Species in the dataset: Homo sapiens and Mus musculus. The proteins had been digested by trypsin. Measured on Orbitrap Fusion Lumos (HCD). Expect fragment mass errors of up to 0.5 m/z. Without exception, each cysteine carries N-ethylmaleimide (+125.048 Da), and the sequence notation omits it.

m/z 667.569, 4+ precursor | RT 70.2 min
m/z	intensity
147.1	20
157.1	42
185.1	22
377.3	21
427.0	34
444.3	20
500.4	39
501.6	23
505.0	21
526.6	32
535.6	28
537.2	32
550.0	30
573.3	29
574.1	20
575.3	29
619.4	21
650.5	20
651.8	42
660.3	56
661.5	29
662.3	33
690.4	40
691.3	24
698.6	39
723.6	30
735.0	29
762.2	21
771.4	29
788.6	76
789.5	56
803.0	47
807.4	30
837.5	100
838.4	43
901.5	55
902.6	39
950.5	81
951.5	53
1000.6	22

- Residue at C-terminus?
  Lysine, symbol K.

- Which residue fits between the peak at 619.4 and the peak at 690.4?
  The difference is 71.0, which corresponds to alanine (A), residue mass 71.0.

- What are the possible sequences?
  AIM(ox)KDPDDHTVCHLLFANQTEK
Assignment confidence: 99%
Not ruled out: none in contention

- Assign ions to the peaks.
  147.1 is y1, 157.1 is a2, 185.1 is b2, 377.3 is y3, 535.6 is b13+++, 573.3 is b14+++, 575.3 is b5, 619.4 is y5, 690.4 is y6, 698.6 is y17+++, 803.0 is b13++, 837.5 is y7, 838.4 is y7 isotope, 950.5 is y8, 951.5 is y8 isotope